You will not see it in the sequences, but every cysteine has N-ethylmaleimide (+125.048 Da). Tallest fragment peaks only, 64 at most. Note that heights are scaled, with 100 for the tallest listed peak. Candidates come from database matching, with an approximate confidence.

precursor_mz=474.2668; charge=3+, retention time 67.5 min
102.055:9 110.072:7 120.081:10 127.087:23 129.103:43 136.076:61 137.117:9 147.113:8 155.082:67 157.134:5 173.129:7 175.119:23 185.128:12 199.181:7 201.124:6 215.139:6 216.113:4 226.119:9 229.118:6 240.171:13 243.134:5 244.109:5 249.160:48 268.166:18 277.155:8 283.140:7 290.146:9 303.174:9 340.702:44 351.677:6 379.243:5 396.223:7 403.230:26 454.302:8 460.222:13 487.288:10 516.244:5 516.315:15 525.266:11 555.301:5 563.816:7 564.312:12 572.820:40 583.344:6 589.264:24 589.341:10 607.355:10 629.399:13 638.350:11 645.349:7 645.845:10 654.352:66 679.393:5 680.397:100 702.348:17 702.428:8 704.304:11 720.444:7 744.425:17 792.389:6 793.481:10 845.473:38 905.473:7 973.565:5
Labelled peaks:
m/z 136.076: Y immonium
m/z 175.119: y1+
m/z 201.124: int. DL-CO
m/z 229.118: int. DL
m/z 249.160: a2+
m/z 277.155: b2+
m/z 290.146: y2+
m/z 403.230: y3+
m/z 487.288: y8++
m/z 516.315: y4+
m/z 563.816: y10-H2O++
m/z 564.312: y10-NH3++
m/z 572.820: y10++
m/z 629.399: y5+
m/z 645.349: y11-H2O++
m/z 645.845: y11-H2O++ isotope
m/z 654.352: y11++
m/z 744.425: y6+
m/z 792.389: b7+
m/z 845.473: y7+
m/z 905.473: b8+
m/z 973.565: y8+
Sequence: IYGNKTDLLIDR (confident, 99%)
Modified residues: none
Monoisotopic mass: 1419.7722 Da
Intensity explained: 42%
Source protein: Ethanolamine kinase (eas, P54352)
Residues: 231-242
Measured neutral mass: 1419.779 Da

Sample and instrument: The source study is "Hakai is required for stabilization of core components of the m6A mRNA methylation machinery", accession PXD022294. The sample was obtained from Drosophila melanogaster. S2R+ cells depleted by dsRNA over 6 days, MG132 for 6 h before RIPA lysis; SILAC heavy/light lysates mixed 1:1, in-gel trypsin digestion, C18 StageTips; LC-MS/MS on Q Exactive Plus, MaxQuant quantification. The digesting enzyme was trypsin. Mass spectrometer Q Exactive Plus, fragmentation HCD.